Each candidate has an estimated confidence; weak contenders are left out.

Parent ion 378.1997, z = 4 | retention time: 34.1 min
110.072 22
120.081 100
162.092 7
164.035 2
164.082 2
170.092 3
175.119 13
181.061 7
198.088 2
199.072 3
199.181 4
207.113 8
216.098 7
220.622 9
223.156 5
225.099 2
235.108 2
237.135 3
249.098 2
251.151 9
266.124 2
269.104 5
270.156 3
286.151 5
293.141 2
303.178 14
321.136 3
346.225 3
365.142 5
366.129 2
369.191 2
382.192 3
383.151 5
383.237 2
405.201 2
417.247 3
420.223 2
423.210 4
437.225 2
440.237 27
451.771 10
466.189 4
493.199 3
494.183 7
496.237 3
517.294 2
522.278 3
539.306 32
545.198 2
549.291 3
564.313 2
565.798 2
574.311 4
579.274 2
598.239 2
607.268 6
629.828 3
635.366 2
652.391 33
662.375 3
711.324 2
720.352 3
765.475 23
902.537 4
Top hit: FSQNMHLIVHQR - 99%
PTMs: none
Molecular formula: C66H104N22O17S
Theoretical neutral mass: 1508.7671 Da
Intensity explained: 78%
Backbone bonds with an ion: 10 of 11
Protein match: Endothelial zinc finger protein induced by tumor necrosis factor alpha (ZNF71, Q9NQZ8)
Position in protein: 251-262
Taxon: Homo sapiens
Peak labels:
| m/z | ion |
|---|---|
| 175.119 | y1 |
| 303.178 | y2 |
| 440.237 | y3 |
| 220.622 | y3²⁺ |
| 539.306 | y4 |
| 270.156 | y4²⁺ |
| 652.391 | y5 |
| 765.475 | y6 |
| 383.237 | y6²⁺ |
| 902.537 | y7 |
| 451.771 | y7²⁺ |
| 517.294 | y8²⁺ |
| 574.311 | y9²⁺ |
| 235.108 | b2 |
| 286.151 | y2-NH3 |
| 423.210 | y3-NH3 |
| 522.278 | y4-NH3 |
| 635.366 | y5-NH3 |
| 565.798 | y9-NH3²⁺ |
| 629.828 | y10-NH3²⁺ |
| 207.113 | a2 |
| 198.088 | internal SQ-H2O |
| 216.098 | internal SQ |
| 223.156 | internal HL-CO |
| 237.135 | internal VH |
| 251.151 | internal HL |
| 266.124 | internal HQ |
| 382.192 | internal MHL |
| 383.151 | internal NMH |
| 496.237 | internal NMHL |
| 110.072 | imm H |
| 120.081 | imm F |

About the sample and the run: The specimen is from Homo sapiens. Fragment ions were generated by HCD.